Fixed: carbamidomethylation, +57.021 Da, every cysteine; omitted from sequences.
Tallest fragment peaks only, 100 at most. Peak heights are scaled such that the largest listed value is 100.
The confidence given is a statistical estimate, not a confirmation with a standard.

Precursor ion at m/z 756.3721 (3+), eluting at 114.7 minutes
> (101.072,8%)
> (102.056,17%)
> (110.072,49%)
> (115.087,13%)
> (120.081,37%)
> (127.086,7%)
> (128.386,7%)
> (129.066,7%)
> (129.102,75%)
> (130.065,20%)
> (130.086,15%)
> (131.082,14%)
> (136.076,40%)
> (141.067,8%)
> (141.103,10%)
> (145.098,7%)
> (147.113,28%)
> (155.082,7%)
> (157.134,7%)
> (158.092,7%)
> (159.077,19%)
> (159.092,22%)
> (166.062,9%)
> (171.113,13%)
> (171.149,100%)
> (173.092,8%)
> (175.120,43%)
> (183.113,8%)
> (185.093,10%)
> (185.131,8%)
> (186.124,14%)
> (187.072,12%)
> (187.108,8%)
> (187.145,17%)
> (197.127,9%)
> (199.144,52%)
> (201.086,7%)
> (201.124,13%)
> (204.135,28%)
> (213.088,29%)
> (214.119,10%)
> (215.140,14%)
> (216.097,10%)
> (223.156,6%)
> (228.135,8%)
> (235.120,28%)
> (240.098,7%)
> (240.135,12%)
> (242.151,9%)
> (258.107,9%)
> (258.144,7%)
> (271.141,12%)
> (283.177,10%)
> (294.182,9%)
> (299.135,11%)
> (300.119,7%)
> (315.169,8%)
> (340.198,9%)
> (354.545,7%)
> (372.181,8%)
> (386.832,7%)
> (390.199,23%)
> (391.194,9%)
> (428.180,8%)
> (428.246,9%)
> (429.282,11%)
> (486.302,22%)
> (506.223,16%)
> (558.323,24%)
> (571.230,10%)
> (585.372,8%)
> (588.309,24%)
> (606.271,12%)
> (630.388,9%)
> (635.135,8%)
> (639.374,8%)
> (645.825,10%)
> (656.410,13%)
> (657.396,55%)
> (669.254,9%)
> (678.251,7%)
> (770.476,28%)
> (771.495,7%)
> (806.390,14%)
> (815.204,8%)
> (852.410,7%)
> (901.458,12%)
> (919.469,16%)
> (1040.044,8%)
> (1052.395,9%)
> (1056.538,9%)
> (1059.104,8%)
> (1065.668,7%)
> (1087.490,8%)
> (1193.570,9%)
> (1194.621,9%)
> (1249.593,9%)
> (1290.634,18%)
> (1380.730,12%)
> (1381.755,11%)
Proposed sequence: VVTGTGEFADPHHLTVTDGEGK
Confidence in the match: probable
Lower-ranked matches: nothing close
Modifications: none; Monoisotopic mass: 2266.0866 Da; Precursor mass error: +3.5 ppm; Bonds covered: 9 of 21; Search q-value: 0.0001; Neutral mass: 2266.094 Da
Marked peaks:
ion	m/z
imm(E)	102.06
imm(H)	110.07
imm(F)	120.08
y1-18	129.10
y1-17	130.09
y1	147.11
a2	171.15
y2-18	186.12
y2-17	187.11
b2	199.14
y2	204.14
internal-GTG	216.10
internal-VTG-18	240.14
internal-VTG	258.14
y3-18	315.17
internal-PHH	372.18
y4	390.20
y6	606.27
y12(2+)	645.83
y8	806.39
y9-18	901.46
y9	919.47
y10	1056.54
y12	1290.63

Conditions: Species: Bordetella bronchiseptica. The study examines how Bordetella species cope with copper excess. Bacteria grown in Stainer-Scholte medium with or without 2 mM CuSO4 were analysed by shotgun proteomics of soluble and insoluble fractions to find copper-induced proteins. Sample conditions: material: cells; medium: Stainer-Scholte medium. Protease: trypsin. The instrument used was Q Exactive.